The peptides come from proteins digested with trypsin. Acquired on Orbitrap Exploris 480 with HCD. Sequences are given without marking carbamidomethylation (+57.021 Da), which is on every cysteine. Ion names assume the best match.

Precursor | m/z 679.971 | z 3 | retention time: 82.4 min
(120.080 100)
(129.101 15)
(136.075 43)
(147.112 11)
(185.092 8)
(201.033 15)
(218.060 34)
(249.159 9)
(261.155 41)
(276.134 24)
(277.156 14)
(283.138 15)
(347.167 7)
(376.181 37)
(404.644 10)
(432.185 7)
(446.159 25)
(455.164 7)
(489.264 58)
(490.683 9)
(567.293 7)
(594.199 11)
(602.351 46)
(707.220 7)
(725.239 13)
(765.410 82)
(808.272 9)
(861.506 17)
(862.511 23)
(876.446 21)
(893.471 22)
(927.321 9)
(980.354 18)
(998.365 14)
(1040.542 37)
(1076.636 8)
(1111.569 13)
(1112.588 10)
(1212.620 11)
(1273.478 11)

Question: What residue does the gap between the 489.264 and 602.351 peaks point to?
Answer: The step is 113.087; leucine or isoleucine (L/I) has residue mass 113.084 and matches it.

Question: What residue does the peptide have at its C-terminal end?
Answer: K, that is, lysine.

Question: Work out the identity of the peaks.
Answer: 147.11 is y1, 261.16 is y2, 376.18 is y3, 489.26 is y4, 602.35 is y5, 765.41 is y6, 893.47 is y7, 1040.54 is y8, 1111.57 is y9, 1212.62 is y10, 218.06 is b2, 594.20 is b6, 725.24 is b7, 927.32 is b9, 998.37 is b10, 1273.48 is b12, 129.10 is y1-H2O, 876.45 is y7-NH3, 707.22 is b7-H2O, 808.27 is b8-H2O, 980.35 is b10-H2O, 249.16 is int YI-CO, 276.13 is int FQ, 277.16 is int YI, 347.17 is int AFQ, 120.08 is imm(F), 136.08 is imm(Y)

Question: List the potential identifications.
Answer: GCN[+0.9840]GGFMTTAFQYIIDNK, 0.90

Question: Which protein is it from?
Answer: Cathepsin S (CTSS, P25774), residues 179 to 196.

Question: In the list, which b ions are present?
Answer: b2, b6, b7, b9, b10 and b12.